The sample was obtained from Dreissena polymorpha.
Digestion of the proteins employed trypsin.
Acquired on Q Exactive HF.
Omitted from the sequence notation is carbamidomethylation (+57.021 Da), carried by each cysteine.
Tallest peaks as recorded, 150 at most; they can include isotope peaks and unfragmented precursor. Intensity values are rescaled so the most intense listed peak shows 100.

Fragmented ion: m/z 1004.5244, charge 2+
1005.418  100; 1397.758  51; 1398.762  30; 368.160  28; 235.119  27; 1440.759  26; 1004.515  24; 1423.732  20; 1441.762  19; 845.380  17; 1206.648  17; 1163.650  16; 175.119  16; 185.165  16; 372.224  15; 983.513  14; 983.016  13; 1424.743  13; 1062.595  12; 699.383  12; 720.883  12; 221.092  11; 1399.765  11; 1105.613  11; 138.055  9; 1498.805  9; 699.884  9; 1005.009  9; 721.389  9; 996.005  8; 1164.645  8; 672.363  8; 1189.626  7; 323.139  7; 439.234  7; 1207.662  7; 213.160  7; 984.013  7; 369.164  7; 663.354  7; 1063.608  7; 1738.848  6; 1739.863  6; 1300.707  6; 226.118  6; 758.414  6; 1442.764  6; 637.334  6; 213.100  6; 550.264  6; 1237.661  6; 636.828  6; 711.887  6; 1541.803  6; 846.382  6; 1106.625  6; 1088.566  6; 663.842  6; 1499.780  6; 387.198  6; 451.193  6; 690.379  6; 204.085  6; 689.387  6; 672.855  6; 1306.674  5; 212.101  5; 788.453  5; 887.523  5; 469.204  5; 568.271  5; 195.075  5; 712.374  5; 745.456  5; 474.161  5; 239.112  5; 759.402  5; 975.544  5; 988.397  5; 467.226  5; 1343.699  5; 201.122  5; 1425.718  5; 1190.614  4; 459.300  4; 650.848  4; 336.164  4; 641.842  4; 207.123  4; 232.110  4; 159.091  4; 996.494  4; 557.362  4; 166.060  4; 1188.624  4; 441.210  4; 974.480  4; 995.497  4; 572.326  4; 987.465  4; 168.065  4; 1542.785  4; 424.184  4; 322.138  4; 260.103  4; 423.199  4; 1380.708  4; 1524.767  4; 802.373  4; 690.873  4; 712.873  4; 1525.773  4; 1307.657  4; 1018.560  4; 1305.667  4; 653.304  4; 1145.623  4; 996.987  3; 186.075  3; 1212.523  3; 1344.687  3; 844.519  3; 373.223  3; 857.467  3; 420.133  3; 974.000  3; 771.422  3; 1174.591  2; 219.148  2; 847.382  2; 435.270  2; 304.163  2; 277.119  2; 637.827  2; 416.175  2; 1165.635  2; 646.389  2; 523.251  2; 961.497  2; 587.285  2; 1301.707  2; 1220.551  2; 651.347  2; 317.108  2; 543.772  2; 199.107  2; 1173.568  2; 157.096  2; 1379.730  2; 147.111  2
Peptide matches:
  YGFVTPHTSMVVTELK[Carbamyl]R: 0.85
Calculated mass: 2007.0248 Da
Matched intensity: 35%
Backbone bonds with an ion: 13 of 16
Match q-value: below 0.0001
Fragment assignments:
mz,ion
175.12,y1
221.09,b2
304.16,int. GFV
336.16,int. TPH
368.16,b3
369.16,b3 13C
423.20,int. PHTS
439.23,a4
459.30,y3
467.23,b4
550.26,b5-H2O
568.27,b5
653.30,int. PHTSMV
663.35,y11-H2O^2
663.84,y11-NH3^2
672.36,y11^2
689.39,y5
711.89,y12-H2O^2
712.37,y12-NH3^2
712.87,y12-NH3^2 13C
720.88,y12^2
721.39,y12^2 13C
771.42,y6-NH3
788.45,y6
802.37,b7
887.52,y7
995.50,precursor-H2O^2
996.01,precursor-NH3^2
1004.52,precursor^2
1005.01,precursor^2 13C
1018.56,y8
1088.57,y9-NH3
1105.61,y9
1106.63,y9 13C
1188.62,y10-H2O
1189.63,y10-NH3
1206.65,y10
1207.66,y10 13C
1220.55,b11
1343.70,y11
1423.73,y12-NH3
1424.74,y12-NH3 13C
1440.76,y12
1441.76,y12 13C
1442.76,y12 13C2
1524.77,y13-NH3
1525.77,y13-NH3 13C
1541.80,y13